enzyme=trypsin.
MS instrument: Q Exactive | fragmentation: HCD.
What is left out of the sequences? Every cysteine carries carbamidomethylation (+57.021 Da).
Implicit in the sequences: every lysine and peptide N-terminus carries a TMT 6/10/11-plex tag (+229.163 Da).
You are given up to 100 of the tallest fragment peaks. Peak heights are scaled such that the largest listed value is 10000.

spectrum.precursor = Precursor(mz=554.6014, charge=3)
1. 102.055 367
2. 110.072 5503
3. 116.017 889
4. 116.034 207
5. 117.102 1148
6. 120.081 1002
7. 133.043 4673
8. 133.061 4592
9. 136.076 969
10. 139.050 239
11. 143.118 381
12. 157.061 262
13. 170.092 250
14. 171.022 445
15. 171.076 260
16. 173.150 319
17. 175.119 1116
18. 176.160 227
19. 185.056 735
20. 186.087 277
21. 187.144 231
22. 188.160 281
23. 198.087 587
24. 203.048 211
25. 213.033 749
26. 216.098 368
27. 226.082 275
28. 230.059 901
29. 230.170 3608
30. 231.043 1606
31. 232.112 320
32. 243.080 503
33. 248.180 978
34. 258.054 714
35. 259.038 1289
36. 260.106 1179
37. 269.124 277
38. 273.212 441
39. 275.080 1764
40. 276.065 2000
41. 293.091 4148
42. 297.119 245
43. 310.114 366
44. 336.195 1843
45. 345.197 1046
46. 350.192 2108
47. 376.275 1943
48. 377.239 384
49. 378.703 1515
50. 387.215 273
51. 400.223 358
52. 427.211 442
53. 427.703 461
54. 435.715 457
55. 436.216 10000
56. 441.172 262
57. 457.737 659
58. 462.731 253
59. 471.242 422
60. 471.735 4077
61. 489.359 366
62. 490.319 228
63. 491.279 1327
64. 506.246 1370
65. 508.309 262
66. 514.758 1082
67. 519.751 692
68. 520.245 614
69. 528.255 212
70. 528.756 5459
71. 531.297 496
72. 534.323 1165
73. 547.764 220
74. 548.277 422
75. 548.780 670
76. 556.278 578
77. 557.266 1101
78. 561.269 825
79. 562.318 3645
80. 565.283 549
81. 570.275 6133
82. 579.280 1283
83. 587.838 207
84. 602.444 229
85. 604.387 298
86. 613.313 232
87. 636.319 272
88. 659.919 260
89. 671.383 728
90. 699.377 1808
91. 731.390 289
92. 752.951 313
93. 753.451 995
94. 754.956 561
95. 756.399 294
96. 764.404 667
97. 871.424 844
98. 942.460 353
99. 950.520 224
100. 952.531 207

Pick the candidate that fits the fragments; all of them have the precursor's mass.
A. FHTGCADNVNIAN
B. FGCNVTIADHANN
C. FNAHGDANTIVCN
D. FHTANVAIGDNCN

C

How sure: almost certain
Matched peaks: 133.061 = y1; 293.091 = y2; 377.239 = b1; 491.279 = b2; 562.318 = b3; 699.377 = b4; 350.192 = b4++; 756.399 = b5; 378.703 = b5++; 871.424 = b6; 436.216 = b6++; 942.460 = b7; 471.735 = b7++; 528.756 = b8++; 579.280 = b9++; 116.034 = y1-NH3; 275.080 = y2-H2O; 276.065 = y2-NH3; 427.211 = b6-H2O++; 427.703 = b6-NH3++; 462.731 = b7-H2O++; 519.751 = b8-H2O++; 520.245 = b8-NH3++; 570.275 = b9-H2O++; 534.323 = a3; 671.383 = a4; 186.087 = internal-NA; 198.087 = internal-NT-H2O; 216.098 = internal-NT; 232.112 = internal-VC-CO; 260.106 = internal-VC; 310.114 = internal-HGD; 110.072 = H immonium; 120.081 = F immonium; 133.043 = C(cam) immonium; 230.170 = intact tag